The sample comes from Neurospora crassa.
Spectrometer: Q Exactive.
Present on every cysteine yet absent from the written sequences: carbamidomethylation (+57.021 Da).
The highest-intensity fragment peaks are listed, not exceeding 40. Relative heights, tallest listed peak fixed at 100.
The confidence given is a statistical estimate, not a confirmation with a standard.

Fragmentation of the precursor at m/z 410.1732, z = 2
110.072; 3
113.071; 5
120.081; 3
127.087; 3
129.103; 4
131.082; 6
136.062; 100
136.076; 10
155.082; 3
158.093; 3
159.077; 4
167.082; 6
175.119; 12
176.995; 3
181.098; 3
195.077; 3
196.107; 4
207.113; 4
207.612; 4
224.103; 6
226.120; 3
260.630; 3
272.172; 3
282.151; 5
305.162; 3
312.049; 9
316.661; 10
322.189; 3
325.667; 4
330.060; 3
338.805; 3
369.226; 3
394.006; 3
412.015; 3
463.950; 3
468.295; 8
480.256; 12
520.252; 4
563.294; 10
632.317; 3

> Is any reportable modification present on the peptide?
Yes, it has phosphorylation on T3.

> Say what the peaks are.
m/z 175.119: y1
m/z 322.189: y2
m/z 480.256: y4
m/z 159.077: b2
m/z 158.093: y1-NH3
m/z 305.162: y2-NH3
m/z 563.294: y5-H3PO4
m/z 282.151: y5-H3PO4++
m/z 325.667: y6-H3PO4++
m/z 131.082: a2
m/z 120.081: imm. F

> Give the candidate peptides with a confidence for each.
AST(ph)ASFR
Conf.: near certain

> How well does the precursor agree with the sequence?
The calculated m/z is 410.1735, so the error is -0.7 ppm.

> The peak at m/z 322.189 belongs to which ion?
What appears at m/z 322.189 is y2, namely the last 2 residues (FR), charge 1+.